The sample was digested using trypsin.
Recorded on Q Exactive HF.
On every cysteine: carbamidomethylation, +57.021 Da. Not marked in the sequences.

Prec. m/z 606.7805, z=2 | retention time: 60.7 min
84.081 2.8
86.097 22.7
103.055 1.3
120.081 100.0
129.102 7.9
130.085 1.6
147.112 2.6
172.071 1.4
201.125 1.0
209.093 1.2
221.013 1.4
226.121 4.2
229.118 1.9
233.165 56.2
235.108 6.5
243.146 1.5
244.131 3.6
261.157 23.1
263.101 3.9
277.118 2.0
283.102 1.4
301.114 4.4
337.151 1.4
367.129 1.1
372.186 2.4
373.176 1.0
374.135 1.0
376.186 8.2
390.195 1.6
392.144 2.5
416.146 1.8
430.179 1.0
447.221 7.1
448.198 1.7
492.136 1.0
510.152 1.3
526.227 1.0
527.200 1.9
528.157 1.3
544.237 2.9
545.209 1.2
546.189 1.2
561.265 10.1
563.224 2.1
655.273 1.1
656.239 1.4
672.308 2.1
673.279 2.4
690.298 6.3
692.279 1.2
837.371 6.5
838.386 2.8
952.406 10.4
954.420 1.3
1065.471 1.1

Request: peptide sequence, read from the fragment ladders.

Precursor at m/z 606.7805 and 2+, hence neutral mass 1211.546 Da.

Beginning at water plus a proton (19.018), read the y ions from the C-terminus:
y1 147.112: +128.094 = K
y3 390.195: +243.083 = a gap consistent with D + Q, or E + N, or G + W
y4 447.221: +57.026 = G
y5 561.265: +114.044 = N
y6 690.298: +129.033 = E
y7 837.371: +147.073 = F
y9 1065.471: +228.100 = a gap consistent with D + L/I, or E + V, or M + P, or N + N
Gap between the last y ion and the whole peptide (MH+): 147.08 = F

b series from the N-terminal end, starting value H+ (1.007):
b2 261.157: +260.150 = a gap consistent with F + L/I
b3 376.186: +115.029 = D
b? 952.406: +576.220 = a stretch of undetermined residues
Subtract the last b ion from the whole peptide (MH+, less water): 242.14 = a gap consistent with E + L/I, or K + N

Joining the ladders at b 261.157 and y 1065.471: 113.07 = L/I
Joining the ladders at b 952.406 and y 390.195: 129.04 = E
Joining the ladders at b 952.406 and y 147.112: 114.04 = N

Peptide matched to the spectrum: FLDFENGENK, computed mass 1211.546 Da. Telling L from I takes more than these masses.

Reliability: very high, 99%
Identified fragments:
ion	m/z
y1	147.112
y3	390.195
y4	447.221
y5	561.265
y6	690.298
y7	837.371
y9	1065.471
b2	261.157
b3	376.186
b8	952.406
y1-H2O	129.102
y1-NH3	130.085
y2-NH3	244.131
y3-H2O	372.186
y3-NH3	373.176
y5-NH3	544.237
y6-NH3	673.279
b2-H2O	243.146
a2	233.165
int(NG)	172.071
int(LD)	229.118
int(DF-CO)	235.108
int(DF)	263.101
int(FE)	277.118
int(ENG-H2O)	283.102
int(ENG)	301.114
int(DFE-H2O)	374.135
int(DFE)	392.144
immonium K-NH3	84.081
immonium L/I	86.097
immonium F	120.081